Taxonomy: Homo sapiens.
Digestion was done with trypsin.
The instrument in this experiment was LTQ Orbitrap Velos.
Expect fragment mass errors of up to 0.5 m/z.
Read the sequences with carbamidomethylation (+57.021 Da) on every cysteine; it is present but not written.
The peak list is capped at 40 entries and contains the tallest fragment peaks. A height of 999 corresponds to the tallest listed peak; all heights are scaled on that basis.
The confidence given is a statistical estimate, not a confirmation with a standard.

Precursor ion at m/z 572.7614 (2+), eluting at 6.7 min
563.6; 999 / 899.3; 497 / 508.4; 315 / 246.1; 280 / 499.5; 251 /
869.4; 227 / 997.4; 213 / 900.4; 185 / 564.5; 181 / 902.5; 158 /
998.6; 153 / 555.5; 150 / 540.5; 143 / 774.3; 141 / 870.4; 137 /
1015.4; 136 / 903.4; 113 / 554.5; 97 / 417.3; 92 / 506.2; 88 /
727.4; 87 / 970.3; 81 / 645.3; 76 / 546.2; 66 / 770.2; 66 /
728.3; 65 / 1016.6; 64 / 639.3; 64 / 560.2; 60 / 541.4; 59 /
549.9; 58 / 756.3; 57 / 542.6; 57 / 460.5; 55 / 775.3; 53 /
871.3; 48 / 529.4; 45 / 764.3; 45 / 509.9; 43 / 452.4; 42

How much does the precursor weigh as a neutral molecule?
1143.508 Da, i.e. (m/z − 1.00728) × 2.

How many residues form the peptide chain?
It has 9 residues.

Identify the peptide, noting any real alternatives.
1. SHREEMEAR, high, 99%

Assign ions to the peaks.
y2 (246.1); y4 (506.2); y8++ (529.4); prec-H2O++ (563.6); b5 (639.3); y6 (764.3); b6 (770.2); b7 (899.3); b7 M+1 (900.4); b8 (970.3)

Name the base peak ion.
The ion at m/z 563.6 is prec-H2O++, corresponding to the whole peptide after loss of water.

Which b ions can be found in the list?
b5, b6, b7 and b8.

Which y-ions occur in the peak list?
y2, y4, y6 and y8.